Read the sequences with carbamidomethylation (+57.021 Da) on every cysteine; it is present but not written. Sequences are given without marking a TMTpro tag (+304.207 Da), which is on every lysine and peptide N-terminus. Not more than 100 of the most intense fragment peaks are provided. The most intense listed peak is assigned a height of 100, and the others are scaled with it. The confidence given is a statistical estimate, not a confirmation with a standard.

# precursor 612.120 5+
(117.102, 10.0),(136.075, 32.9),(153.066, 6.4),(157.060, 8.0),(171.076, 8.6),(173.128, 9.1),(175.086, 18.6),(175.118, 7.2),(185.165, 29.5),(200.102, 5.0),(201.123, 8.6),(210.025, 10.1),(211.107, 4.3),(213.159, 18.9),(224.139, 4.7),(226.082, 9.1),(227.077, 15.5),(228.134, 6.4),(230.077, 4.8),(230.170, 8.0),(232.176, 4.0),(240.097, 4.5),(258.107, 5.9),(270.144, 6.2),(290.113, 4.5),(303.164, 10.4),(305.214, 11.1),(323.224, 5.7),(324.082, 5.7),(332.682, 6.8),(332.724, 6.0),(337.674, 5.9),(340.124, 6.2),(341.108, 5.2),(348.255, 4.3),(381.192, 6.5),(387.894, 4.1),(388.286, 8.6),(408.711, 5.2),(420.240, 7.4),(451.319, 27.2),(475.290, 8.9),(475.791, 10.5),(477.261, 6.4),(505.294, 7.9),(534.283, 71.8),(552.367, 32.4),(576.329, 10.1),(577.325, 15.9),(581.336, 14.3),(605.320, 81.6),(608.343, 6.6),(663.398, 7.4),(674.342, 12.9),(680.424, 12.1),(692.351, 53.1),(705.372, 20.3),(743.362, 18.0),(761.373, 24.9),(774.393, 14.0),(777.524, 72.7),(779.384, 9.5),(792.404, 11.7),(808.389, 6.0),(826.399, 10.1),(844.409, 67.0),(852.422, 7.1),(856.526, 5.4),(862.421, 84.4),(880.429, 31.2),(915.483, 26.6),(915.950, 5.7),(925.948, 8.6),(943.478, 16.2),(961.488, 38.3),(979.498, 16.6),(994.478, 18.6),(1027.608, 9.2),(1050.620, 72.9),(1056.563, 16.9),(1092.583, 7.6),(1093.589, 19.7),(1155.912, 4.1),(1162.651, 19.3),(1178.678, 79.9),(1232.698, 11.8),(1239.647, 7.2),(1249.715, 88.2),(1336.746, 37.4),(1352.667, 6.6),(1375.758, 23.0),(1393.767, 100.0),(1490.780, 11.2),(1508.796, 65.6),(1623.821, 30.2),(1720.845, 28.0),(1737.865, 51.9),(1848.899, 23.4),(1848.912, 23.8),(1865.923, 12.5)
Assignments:
ion	m/z
y1 +R	175.118
y3++ +GK	332.724
y4 +I	777.524
y6++ +GD	475.290
y7 +T	1050.620
y8 +Q	1178.678
y9 +A	1249.715
y10 +S	1336.746
y11 +G	1393.767
y12 +D	1508.796
y13 +D	1623.821
y14 +N	1737.865
y15 +Q	1865.923
b1 +D	420.240
b2 +G	477.261
b3 +G	534.283
b4 +A	605.320
b5 +S	692.351
b6 +S	779.384
b7 +T	880.429
b8 +V	979.498
b9 +L	1092.583
y9-NH3	1232.698
y11-H2O	1375.758
y12-H2O	1490.780
y15-NH3	1848.899
b5-H2O	674.342
b6-H2O	761.373
b7-H2O	862.421
b8-H2O	961.488
a4	577.325
internal-TV-CO	173.128
internal-VL-CO	185.165
internal-AQ	200.102
internal-TV	201.123
internal-VL	213.159
internal-VQ	228.134
internal-ND	230.077
whole tag	305.214
y6++ iso1	475.791
Suggested sequence: DGGASSTVLVQNDDGSAQTGDIGKR
Reliability: very high, 99%
Molecular formula: C113[13C]14H212N34[15N]4O48 | Calculated mass: 3055.5667 Da | Explained intensity: 64% | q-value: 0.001 | Residues whose order the peaks leave open: G20-D21, G23-K24

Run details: Protease: trypsin. Which instrument? Orbitrap Exploris 480. The software merged each recognised isotope cluster into one peak at charge 1.